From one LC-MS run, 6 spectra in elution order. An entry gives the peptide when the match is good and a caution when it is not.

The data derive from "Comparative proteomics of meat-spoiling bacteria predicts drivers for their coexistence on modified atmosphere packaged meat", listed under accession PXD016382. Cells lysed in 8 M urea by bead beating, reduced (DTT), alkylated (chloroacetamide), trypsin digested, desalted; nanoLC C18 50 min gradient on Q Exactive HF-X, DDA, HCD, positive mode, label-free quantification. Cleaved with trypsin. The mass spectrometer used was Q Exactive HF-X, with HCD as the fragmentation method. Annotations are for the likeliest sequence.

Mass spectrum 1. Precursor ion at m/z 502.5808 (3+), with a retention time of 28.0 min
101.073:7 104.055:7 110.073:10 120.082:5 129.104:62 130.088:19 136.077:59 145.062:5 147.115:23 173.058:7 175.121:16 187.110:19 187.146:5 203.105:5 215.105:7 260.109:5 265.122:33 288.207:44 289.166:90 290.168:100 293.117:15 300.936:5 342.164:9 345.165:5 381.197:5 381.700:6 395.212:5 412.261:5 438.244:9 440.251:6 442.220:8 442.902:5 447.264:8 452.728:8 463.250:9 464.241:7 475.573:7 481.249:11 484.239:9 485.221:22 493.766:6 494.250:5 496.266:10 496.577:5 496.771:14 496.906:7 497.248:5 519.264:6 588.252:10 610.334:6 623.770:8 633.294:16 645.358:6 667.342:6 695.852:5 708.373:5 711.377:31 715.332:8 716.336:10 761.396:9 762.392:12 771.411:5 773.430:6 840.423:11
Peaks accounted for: y1-H2O (129.104), y1 (147.115), y1-NH3 (130.088), prec-CH4SO^3+ (481.249), Imm-H (110.073), b10^2+ (588.252), b11^2+ (623.770), y12^3+ (464.241), Imm-Q (101.073), Imm-M (104.055), prec-NH3^3+ (496.906), b2 (173.058), y11^2+ (667.342), a2 (145.062), prec-H2O^3+ (496.577), Imm-F (120.082), y12^2+ (695.852)
Call: N(+0.98)GGQKFEHEM(+15.99)AIK (confidence 0.75)
Observed mass: 1504.721 Da

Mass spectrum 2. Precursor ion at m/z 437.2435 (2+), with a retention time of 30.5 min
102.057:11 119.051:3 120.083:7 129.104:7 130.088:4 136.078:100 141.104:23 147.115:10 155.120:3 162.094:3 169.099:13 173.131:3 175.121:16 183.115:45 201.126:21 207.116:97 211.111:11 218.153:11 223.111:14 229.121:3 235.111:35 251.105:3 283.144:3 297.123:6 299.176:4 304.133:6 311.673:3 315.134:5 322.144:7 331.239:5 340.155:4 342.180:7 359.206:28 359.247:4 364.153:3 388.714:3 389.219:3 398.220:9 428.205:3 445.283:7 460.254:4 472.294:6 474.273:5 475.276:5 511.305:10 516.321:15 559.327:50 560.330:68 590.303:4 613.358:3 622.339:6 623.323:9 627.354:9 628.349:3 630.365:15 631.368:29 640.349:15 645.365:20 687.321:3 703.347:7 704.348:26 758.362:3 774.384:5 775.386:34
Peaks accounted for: a2 (201.126), y6 (645.365), y5 (516.321), y2 (218.153), a1 (102.057), b2-H2O (211.111), y1 (147.115), y6-H2O (627.354), y1-H2O (129.104), y4 (445.283), y3 (331.239), y1-NH3 (130.088), b3-H2O (340.155), b2 (229.121)
Call: EVEANLAK (confidence 0.90)
Modifications: none | Share of listed intensity explained: 15% | Observed mass: 872.472 Da | Specificity: one end was not made by the enzyme | Order taken from the database: E1-V2

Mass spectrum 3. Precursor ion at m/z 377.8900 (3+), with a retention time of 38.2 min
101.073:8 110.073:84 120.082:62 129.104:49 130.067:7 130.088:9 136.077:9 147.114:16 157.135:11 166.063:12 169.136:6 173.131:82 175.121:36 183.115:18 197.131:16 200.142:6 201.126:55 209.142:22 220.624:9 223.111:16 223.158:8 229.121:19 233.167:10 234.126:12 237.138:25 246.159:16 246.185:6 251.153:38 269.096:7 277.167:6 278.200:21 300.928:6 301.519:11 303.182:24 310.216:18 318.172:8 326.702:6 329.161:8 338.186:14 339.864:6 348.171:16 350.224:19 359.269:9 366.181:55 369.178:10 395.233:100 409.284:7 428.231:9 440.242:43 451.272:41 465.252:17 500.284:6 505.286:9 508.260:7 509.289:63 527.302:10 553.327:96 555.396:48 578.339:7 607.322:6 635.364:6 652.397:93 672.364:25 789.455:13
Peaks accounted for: y6^2+ (395.233), y4 (553.327), y5 (652.397), Imm-H (110.073), y8^2+ (509.289), a2 (201.126), int(DLH) (366.181), y3 (440.242), int(LH) (251.153), y1 (175.121), int(HV) (237.138), y2 (303.182), int(HV-CO) (209.142), int(LHV) (350.224), b2 (229.121), int(DLHV) (465.252), y6 (789.455), y7^3+ (301.519), y3^2+ (220.624), int(LH-CO) (223.158), Imm-Q (101.073), b5 (578.339), y8-H2O^2+ (500.284), y5-NH3 (635.364), y8^3+ (339.864), y5^2+ (326.702), y4^2+ (277.167)
Call: LDLHVLHQR as its M+1 isotope (confidence 0.99)
Modifications: none | Share of listed intensity explained: 58% | Observed mass: 1130.648 Da (M+1 peak) | Order taken from the database: none

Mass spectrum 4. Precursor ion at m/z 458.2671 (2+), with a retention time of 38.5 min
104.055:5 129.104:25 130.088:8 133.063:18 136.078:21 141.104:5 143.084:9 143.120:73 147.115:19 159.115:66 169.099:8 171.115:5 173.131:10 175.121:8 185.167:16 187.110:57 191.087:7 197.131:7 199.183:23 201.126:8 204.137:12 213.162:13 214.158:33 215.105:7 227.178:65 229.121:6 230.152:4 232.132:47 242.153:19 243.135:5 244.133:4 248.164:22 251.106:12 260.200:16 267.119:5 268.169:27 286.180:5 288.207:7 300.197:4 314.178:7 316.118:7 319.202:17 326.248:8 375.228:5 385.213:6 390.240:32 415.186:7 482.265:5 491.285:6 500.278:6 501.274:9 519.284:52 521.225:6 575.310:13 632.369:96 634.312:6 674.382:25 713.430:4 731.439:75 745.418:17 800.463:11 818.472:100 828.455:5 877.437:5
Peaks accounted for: a1 (143.120), a2 (214.158), y6 (674.382), y1-H2O (129.104), b2 (242.153), y1 (147.115), y7 (745.418), y2 (260.200), y5 (575.310), y1-NH3 (130.088), b1 (171.115), y3 (375.228)
Call: (+57.02)-LAVAEDIK (confidence 0.70)
Observed mass: 914.520 Da

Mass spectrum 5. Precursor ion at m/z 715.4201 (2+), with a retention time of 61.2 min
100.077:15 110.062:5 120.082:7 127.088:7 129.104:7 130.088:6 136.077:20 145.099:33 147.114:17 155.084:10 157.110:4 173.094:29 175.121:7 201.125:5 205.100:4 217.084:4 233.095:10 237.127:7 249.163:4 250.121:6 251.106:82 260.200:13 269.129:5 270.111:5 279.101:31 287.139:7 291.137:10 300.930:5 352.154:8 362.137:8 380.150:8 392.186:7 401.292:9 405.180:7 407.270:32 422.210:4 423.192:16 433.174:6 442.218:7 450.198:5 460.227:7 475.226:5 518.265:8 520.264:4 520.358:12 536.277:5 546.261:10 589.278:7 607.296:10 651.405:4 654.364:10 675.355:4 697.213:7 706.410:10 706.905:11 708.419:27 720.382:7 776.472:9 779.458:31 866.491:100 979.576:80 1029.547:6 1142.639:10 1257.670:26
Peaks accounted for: prec-NH3^2+ (706.905), b10 (1142.639), b6 (654.364), prec-H2O^2+ (706.410), y6 (776.472), y3 (401.292), y1 (175.121), Imm-F (120.082), b9 (1029.547), y1-H2O (157.110)
Call: RPVVSN(+0.98)LFDLLR (confidence 0.30)
Observed mass: 1428.826 Da

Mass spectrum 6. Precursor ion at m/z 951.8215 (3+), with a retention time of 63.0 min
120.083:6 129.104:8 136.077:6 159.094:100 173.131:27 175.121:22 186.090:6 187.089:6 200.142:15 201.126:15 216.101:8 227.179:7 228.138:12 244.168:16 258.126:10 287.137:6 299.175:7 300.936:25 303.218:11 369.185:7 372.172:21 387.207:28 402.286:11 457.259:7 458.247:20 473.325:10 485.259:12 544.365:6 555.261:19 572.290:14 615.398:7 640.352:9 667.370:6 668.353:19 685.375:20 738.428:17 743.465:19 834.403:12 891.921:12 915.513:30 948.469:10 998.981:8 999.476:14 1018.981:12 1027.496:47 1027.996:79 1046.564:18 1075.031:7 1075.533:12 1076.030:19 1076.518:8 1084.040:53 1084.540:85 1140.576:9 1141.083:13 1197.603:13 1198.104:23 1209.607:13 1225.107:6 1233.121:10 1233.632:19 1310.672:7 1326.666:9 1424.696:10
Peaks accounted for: Imm-W (159.094), y20^2+ isotope (1084.540), y19^2+ isotope (1027.996), y20^2+ (1084.040), y19^2+ (1027.496), y9 (915.513), b3 (387.207), a2 (173.131), y22^2+ isotope (1198.104), y1 (175.121), int(WAN) (372.172), b4 (458.247), b6 (685.375), y23^2+ isotope (1233.632), b6-NH3 (668.353), b5-NH3 (555.261), y7 (743.465), y20-NH3^2+ isotope (1076.030), y10 (1046.564), int(NI-CO) (200.142), b2 (201.126), b5 (572.290), y18^2+ isotope (999.476), y21^2+ isotope (1141.083), y11 (1209.607), y22^2+ (1197.603), y15^2+ (834.403), y20-NH3^2+ (1075.533), y19-NH3^2+ (1018.981), y16^2+ (891.921), int(NI) (228.138), int(LWAN) (485.259), y2 (303.218), y3 (402.286), y23^2+ (1233.121), y17^2+ (948.469), y13 (1424.696), y4 (473.325), int(WA) (258.126), y21^2+ (1140.576), y18^2+ (998.981), int(NT) (216.101), int(IL) (227.179), y6 (615.398), int(ANI) (299.175), y20-H2O^2+ (1075.031), y12 (1310.672), Imm-Y (136.077), int(AN) (186.090), y5 (544.365), b6-H2O (667.370)
Call: SLWANILGTIDNENTYMGDQAAAVKR as its M+2 isotope (confidence 0.99)
Modifications: none | Share of listed intensity explained: 88% | Protein match: NAD(P)H-binding protein (KII88_02290, A0AB35FXS1) | Observed mass: 2852.443 Da (M+2 peak) | Order taken from the database: S1-L2, N12-E13, G18-D19